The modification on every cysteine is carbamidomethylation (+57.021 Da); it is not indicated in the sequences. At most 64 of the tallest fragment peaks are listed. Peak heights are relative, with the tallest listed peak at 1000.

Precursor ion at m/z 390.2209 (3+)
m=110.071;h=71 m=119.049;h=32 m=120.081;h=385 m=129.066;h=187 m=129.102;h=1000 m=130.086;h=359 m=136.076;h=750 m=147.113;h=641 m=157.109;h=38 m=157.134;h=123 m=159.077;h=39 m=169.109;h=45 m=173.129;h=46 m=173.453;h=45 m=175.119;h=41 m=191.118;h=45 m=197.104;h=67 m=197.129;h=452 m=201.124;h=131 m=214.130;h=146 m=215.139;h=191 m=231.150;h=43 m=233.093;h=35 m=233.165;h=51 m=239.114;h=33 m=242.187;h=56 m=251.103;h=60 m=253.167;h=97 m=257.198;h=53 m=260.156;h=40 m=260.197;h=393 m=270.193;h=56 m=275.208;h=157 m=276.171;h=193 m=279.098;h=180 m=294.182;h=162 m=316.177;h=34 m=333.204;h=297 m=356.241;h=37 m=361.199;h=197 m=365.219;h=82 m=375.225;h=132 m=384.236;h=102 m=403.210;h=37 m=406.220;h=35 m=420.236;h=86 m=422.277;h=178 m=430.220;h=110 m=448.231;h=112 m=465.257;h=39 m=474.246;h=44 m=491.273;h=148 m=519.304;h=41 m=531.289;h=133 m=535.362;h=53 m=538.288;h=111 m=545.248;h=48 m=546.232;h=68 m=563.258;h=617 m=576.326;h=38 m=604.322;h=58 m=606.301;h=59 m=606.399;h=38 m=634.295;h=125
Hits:
1. IRNYGTVAFK, probability 99%
Bonds covered: 6 of 9; Protein match: Peptidase S8/S53 domain-containing protein (HMPREF0397_0469, D5RB84); Protein positions: 613-622; Residues the ladder does not order: I1-R2, Y4-G5, T6-V7
Peak assignments: 120.081 [immonium F], 129.102 [y1-H2O], 130.086 [y1-NH3], 136.076 [immonium Y], 147.113 [y1], 253.167 [b2-NH3], 270.193 [b2], 276.171 [y2-H2O], 294.182 [y2], 356.241 [a3], 365.219 [y3], 384.236 [b3], 576.326 [a5], 604.322 [b5]

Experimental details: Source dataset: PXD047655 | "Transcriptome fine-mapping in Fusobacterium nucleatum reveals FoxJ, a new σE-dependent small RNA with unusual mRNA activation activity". The sample is from Fusobacterium nucleatum subsp. nucleatum ATCC 23726. Sample conditions: strain: ATCC 23726; material: cells; genome: NZ_CP028109.1. Peptides were produced with trypsin as the protease. Instrument and fragmentation method: Orbitrap Fusion, HCD.